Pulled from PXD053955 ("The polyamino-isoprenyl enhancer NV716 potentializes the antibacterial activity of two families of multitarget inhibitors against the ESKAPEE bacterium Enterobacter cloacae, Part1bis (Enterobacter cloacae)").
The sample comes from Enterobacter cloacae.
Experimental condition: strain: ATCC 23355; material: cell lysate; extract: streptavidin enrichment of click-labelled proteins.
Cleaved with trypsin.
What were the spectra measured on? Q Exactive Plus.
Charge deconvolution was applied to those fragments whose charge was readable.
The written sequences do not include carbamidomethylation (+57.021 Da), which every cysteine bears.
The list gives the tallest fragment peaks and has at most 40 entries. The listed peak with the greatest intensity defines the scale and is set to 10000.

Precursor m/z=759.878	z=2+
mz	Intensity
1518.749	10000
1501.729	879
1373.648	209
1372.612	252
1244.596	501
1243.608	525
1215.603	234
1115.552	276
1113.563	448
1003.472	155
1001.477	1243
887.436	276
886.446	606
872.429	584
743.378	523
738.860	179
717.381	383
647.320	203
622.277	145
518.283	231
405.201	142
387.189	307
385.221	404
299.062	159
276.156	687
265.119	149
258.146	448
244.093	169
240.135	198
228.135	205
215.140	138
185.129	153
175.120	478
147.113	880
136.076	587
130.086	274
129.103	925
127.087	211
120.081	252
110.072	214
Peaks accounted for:
129.103 → y1-H2O
130.086 → y1-NH3
147.113 → y1
258.146 → y2-H2O
276.156 → y2
385.221 → b3
387.189 → y3-H2O
405.201 → y3
518.283 → y4
647.320 → y5
743.378 → b6
872.429 → b7
1001.477 → b8
1215.603 → a10
1243.608 → b10
1518.749 → precursor
Assignment: RLDMLNEELEEK [0.99]
Mods: none; Molecular formula: C63H107N17O24S; Theoretical neutral mass: 1517.7396 Da; Bonds covered: 7 of 11; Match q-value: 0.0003; Species: Enterobacter cloacae; Precursor neutral mass: 1517.741 Da